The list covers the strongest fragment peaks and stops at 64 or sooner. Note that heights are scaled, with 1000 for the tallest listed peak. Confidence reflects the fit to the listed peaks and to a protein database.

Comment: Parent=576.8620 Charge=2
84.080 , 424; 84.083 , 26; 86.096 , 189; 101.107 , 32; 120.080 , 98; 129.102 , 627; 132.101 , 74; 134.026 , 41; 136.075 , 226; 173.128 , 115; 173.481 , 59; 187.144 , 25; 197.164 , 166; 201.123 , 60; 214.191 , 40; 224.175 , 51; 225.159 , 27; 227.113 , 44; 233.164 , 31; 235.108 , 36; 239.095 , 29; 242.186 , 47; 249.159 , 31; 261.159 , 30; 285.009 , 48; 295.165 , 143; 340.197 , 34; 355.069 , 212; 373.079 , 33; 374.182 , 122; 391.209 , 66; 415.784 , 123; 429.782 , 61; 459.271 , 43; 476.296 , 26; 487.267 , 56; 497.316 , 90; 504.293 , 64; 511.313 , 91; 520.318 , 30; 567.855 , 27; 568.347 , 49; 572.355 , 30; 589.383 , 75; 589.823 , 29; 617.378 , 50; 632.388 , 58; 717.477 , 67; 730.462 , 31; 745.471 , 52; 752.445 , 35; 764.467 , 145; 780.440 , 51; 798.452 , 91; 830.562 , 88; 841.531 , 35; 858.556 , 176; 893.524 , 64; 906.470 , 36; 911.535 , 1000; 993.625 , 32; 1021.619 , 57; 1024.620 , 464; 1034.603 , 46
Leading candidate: KIFSRLIYI
P(correct): 99%
Elemental formula: C57H93N13O12; Theoretical neutral mass: 1151.7067 Da; Precursor mass error: +2.4 ppm; Backbone bonds with an ion: 7 of 8; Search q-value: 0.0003; Organism: Homo sapiens; Measured neutral mass: 1151.709 Da; Residues whose order the peaks leave open: S4-R5
Fragment assignments:
- imm. K-NH3, 84.08
- imm. L/I, 86.10
- a1+, 101.11
- imm. F, 120.08
- y1+, 132.10
- imm. Y, 136.08
- a2+, 214.19
- b2-H2O+, 224.18
- b2-NH3+, 225.16
- int(IF-CO), 233.16
- int(FS), 235.11
- b2+, 242.19
- int(IF), 261.16
- y2+, 295.17
- int(FSR), 391.21
- b7++, 429.78
- int(IFSR), 504.29
- b8++, 511.31
- parent-H2O++, 567.86
- parent-NH3++, 568.35
- b5+, 632.39
- a6+, 717.48
- b6+, 745.47
- y6+, 764.47
- a7+, 830.56
- b7-NH3+, 841.53
- b7+, 858.56
- y7-H2O+, 893.52
- y7+, 911.54
- a8+, 993.63
- b8+, 1021.62
- y8+, 1024.62

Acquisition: Species: Homo sapiens. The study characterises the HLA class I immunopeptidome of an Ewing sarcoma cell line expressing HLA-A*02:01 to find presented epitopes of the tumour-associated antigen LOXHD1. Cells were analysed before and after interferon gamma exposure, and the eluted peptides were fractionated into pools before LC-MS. Conditions of this sample: run type: fraction series; strain: SK-N-MC expressing HLA-A*02:01; material: cells; health: Ewing sarcoma; treatment: interferon gamma; dose: 100 IU/mL; time: 24 h; extract: HLA class I peptides (bb7.2 immunoprecipitation); fraction: 2. The peptides were measured without protease digestion. Instrument: Orbitrap Fusion (fragmentation by HCD).